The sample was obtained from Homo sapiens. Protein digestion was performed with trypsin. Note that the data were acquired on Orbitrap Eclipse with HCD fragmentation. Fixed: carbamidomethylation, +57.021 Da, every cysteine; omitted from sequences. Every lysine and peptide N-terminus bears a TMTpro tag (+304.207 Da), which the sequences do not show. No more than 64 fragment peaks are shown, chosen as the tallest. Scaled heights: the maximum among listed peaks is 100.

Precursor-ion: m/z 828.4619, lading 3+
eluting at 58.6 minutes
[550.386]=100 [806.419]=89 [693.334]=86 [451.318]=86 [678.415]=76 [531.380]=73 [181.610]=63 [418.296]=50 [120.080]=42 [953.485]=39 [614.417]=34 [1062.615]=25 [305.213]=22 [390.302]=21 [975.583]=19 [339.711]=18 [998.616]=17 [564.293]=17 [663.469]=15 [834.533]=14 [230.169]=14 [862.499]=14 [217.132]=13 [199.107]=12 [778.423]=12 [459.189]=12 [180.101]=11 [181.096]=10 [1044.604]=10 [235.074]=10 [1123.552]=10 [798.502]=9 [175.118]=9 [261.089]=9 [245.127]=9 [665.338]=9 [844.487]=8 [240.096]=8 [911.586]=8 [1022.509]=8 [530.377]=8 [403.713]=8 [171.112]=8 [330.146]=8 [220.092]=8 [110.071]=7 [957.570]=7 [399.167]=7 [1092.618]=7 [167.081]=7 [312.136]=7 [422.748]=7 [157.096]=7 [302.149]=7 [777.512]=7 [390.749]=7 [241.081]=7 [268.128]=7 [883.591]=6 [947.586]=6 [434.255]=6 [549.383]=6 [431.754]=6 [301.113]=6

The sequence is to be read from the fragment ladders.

The precursor is at m/z 828.4619, its charge is 3+, and its neutral mass is 2482.364 Da.

The y ladder begins at 19.018 (water plus a proton) and is read from the C-terminus:
y1 451.318: +432.300 = K(+304.21)
y2 550.386: +99.068 = V
y3 663.469: +113.083 = L/I
y4 777.512: +114.043 = N
y5 834.533: +57.021 = G
y7 1092.618: +258.085 = perhaps E + E
MH+ - last y ion: 1390.75 = a gap that this step does not resolve

b series, read from the N-terminus, beginning at a proton (1.007):
b1 418.296: +417.289 = L/I with the terminal +304.21
b2 531.380: +113.084 = L/I
b3 678.415: +147.035 = M(+15.99)
b5 862.499: +184.084 = a mass that would fit P + S
b6 975.583: +113.084 = L/I
b7 1062.615: +87.032 = S

Joining the ladders at b 1062.615 and y 1092.618: 329.15 = a gap that this step does not resolve

These steps get as far as LLM(+15.99)<184.084>LS<329.15><258.085>GNLVK, leaving the gaps open. L = Leu or Ile.

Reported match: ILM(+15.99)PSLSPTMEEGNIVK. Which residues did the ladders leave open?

184.084 Da is PS, whose residues add up to 184.085.
329.15 Da is PTM, whose residues add up to 329.141.
258.085 Da is EE, whose residues add up to 258.085.
The peptide's calculated mass is 2482.367 Da.

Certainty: high, 99%
Fragment assignments: 171.112: internal-PT-CO | 181.096: internal-PT-H2O | 199.107: internal-PT | 261.089: internal-ME | 301.113: internal-EGN | 305.213: cleaved tag | 312.136: internal-PTM-H2O | 330.146: internal-PTM | 390.302: a1 | 418.296: b1 | 451.318: y1 | 459.189: internal-PTME | 531.380: b2 | 550.386: y2 | 614.417: b3-CH4SO | 663.469: y3 | 678.415: b3 | 777.512: y4 | 798.502: b5-CH4SO | 834.533: y5 | 844.487: b5-H2O | 862.499: b5 | 911.586: b6-CH4SO | 947.586: a6 | 957.570: b6-H2O | 975.583: b6 | 998.616: b7-CH4SO | 1044.604: b7-H2O | 1062.615: b7 | 1092.618: y7